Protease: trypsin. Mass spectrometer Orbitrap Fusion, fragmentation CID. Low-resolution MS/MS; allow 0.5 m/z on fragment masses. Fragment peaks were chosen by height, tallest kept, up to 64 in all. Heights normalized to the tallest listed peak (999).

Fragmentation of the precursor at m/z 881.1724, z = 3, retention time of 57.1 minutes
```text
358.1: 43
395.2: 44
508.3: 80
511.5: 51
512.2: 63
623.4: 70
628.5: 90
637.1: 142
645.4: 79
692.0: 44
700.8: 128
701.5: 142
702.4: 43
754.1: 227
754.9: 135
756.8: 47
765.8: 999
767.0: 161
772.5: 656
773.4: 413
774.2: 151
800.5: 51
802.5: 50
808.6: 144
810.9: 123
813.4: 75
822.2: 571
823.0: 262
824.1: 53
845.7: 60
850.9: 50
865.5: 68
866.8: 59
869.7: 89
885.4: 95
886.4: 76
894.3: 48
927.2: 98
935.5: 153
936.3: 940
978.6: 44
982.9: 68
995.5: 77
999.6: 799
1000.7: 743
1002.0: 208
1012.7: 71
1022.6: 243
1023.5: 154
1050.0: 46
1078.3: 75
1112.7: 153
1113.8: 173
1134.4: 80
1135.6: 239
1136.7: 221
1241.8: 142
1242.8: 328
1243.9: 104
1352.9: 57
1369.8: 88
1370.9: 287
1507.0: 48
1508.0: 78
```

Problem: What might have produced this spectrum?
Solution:
#1 [TMT6plex]-QWLDLHLHQEIPTSLLILSR (almost certain, 99%)

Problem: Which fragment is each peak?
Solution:
637.1: b8++
700.8: b9++
754.1: y13++
765.8: b10++
772.5: b4
773.4: b4 isotope
810.9: y14++
822.2: b11++
885.4: b5
935.5: y16++
999.6: y9
1022.6: b6
1023.5: b6 isotope
1112.7: y10
1135.6: b7
1241.8: y11
1369.8: y12
1507.0: y13